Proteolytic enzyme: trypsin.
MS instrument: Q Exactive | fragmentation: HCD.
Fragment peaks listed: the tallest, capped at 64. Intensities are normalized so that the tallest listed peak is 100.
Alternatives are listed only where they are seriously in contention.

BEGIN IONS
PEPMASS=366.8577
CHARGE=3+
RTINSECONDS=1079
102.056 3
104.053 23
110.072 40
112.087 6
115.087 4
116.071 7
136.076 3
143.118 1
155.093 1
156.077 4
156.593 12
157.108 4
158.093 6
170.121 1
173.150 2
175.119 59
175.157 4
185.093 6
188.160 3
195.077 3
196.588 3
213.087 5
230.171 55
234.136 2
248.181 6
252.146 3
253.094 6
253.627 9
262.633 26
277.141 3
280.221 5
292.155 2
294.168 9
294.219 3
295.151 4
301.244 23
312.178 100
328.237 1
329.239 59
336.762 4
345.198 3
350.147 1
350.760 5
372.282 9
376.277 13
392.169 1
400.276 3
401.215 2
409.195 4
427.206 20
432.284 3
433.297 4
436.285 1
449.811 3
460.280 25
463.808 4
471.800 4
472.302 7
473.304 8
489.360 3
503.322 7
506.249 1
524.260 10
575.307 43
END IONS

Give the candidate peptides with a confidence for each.
(tmt)-VMDPDHR
Certainty: 99%

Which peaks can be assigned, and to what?
104.05 is M immonium; 110.07 is H immonium; 112.09 is R-17 immonium; 156.59 is y2^2; 157.11 is y1-18; 158.09 is y1-17; 175.12 is y1; 185.09 is int(DP-28); 213.09 is int(DP); 230.17 is intact tag; 253.09 is int(DH); 253.63 is y4-18^2; 262.63 is y4^2; 294.17 is y2-18; 295.15 is y2-17; 301.24 is a1; 312.18 is y2; 329.24 is b1; 350.15 is int(PDH); 409.20 is y3-18; 427.21 is y3; 432.28 is a2; 460.28 is b2; 506.25 is y4-18; 524.26 is y4; 575.31 is b3